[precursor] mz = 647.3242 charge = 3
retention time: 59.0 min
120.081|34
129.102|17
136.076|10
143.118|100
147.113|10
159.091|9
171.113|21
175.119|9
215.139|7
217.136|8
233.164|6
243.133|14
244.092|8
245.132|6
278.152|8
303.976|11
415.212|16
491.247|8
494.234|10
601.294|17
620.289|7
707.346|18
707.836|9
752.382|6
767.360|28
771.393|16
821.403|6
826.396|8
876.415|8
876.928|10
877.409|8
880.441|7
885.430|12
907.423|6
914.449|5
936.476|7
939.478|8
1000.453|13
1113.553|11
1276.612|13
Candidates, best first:
1. GIENIHYLNDGLWHMK - very strong, 99%
Modifications: none
Formula: C88H130N24O24S
Precursor error: +5.0 ppm
Intensity explained: 65%
Cleavages seen: 10 of 15
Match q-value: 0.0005
Measured neutral mass: 1938.951 Da
Termini: one end was not made by the enzyme
Residues whose order the peaks leave open: G1-I2, E3-I5, N9-D10, G11-L12
Identified fragments:
y1+	147.11
y2+	278.15
y3+	415.21
y4+	601.29
y6+	771.39
y8+	1000.45
y9+	1113.55
y10+	1276.61
y11++	707.35
y14++	885.43
b2+	171.11
y1-H2O+	129.10
y14-H2O++	876.42
y14-NH3++	876.93
a2+	143.12
int(IE-CO)	215.14
int(IE)	243.13
int(EN)	244.09
int(ENIH)	494.23
imm Y	136.08
imm W	159.09

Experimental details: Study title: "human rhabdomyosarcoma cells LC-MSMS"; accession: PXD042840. The sample was sourced from Homo sapiens. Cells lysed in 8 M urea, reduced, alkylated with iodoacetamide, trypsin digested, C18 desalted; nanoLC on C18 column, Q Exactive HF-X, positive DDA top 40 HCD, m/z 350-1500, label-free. Sample conditions: run type: blank. Protein digestion was performed with trypsin. Fragmentation used: HCD.